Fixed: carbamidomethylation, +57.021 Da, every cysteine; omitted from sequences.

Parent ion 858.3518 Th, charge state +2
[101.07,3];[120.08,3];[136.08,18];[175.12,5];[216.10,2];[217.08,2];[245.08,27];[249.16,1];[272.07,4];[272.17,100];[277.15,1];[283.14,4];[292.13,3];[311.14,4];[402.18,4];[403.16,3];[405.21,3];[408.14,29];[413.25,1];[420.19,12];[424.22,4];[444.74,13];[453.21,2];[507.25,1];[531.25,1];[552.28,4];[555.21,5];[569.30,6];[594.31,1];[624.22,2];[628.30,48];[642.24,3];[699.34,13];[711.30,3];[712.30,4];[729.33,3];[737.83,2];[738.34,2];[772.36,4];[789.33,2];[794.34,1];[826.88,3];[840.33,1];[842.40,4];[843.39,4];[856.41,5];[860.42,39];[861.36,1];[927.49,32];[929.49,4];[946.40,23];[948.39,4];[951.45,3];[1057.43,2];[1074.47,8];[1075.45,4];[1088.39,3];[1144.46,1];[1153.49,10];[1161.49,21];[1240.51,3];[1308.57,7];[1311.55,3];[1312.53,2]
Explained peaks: 101.07 = Imm-Q; 120.08 = Imm-F; 136.08 = Imm-Y; 175.12 = y1; 216.10 = internal SQ; 217.08 = a2; 245.08 = b2; 272.17 = y2; 283.14 = internal YF-CO; 311.14 = internal YF; 408.14 = b3; 531.25 = y5; 555.21 = b4; 624.22 = b5-H2O; 628.30 = y6; 642.24 = b5; 699.34 = y7; 946.40 = y9; 1057.43 = y10-NH3; 1074.47 = y10; 1088.39 = b9; 1144.46 = y11-NH3; 1161.49 = y11; 1308.57 = y12
Assignment: DEYFSQSCAPGSDPR
Match confidence: confident
PTMs: only the fixed ones
Molecular formula: C71H102N20O28S
Calculated mass: 1714.6893 Da
Explained intensity: 62%
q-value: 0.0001
Protein match: Lactotransferrin (LTF, P02788)
Location: 505-519
Species: Homo sapiens
Observed mass: 1714.689 Da

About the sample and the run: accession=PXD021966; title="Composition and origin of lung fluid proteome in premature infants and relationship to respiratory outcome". Source organism: Homo sapiens. Conditions of this sample: material: tracheal aspirate; clinical group: intubated premature infant with lung injury. Enzyme used for proteolysis: trypsin. Fragmentation: HCD; instrument: Q Exactive.